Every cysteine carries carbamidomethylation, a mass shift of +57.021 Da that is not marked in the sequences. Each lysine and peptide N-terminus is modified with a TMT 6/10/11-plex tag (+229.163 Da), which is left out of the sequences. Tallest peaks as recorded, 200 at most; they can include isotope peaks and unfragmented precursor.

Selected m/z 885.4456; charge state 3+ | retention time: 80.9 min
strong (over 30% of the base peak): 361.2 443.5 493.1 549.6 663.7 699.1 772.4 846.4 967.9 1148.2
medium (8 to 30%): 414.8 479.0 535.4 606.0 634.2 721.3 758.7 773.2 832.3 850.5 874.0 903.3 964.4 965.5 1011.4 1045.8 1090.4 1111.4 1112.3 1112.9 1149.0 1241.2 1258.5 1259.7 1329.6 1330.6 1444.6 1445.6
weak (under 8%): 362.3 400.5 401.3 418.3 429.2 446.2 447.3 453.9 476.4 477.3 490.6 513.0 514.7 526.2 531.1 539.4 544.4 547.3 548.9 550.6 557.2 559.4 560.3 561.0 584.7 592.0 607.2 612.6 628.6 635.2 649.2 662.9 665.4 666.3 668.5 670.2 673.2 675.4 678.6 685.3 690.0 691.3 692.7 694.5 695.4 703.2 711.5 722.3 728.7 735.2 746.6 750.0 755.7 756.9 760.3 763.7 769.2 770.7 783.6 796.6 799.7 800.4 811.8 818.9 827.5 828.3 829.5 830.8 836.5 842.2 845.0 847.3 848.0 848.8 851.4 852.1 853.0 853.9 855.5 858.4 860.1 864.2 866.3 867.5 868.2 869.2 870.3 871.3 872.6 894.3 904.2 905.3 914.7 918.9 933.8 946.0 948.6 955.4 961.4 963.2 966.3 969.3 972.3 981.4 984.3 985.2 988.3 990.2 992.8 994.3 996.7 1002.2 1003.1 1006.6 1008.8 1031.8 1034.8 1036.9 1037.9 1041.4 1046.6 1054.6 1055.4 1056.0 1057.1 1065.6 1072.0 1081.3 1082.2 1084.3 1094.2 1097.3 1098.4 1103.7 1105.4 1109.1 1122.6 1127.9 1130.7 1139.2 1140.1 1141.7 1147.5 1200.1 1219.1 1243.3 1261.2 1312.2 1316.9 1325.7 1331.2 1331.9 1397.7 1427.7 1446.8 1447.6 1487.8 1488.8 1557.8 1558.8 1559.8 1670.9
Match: NVTFHGVLLDAFFNESSADWR
Assignment confidence: 99%
Other contenders: none close
Modified residues: only the fixed ones
Calculated mass: 2653.3128 Da
Mass error: +0.8 ppm
Cleavages seen: 16 of 20
Source protein: Fatty acid synthase (FASN, P49327)
Taxon: Homo sapiens
Observed mass: 2653.315 Da
Order not fixed by the main ion series: N1-T3, F4-H5, W20-R21
Matched peaks: b10 2+ at 663.7, b11 2+ at 699.1, b8 2+ at 549.6, b13 2+ at 846.4, b12 2+ at 772.4, b15 2+ at 967.9, b7 2+ at 493.1, b6 2+ at 443.5, y2 at 361.2, b16 2+ at 1011.4, b9 2+ at 606.0, y9 at 1111.4, y8 at 964.4, b18 2+ at 1090.4, y6 at 721.3, y10 at 1258.5, y9 isotope at 1112.3, y7 at 850.5, y7-H2O at 832.3, y8 isotope at 965.5, b5 2+ at 414.8, y5 at 634.2, y12 at 1444.6, b14 2+ at 903.3, y11 at 1329.6, y6 isotope at 722.3, y4 at 547.3, y5 isotope at 635.2, y2 isotope at 362.3, b6-H2O at 867.5, b3 at 544.4, b10 at 1325.7, y7 isotope at 851.4

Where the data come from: The specimen is from Homo sapiens. Conditions of this sample: material: cells (streptavidin-enriched proximity-labeled proteins); genotype: doxycycline-inducible AT1R-APEX overexpression; extract: biotin-streptavidin enrichment; method: TMT multiplexed labeling, Orbitrap. The sample was digested using trypsin. Fragmentation technique: CID. Fragment tolerance: 0.5 m/z.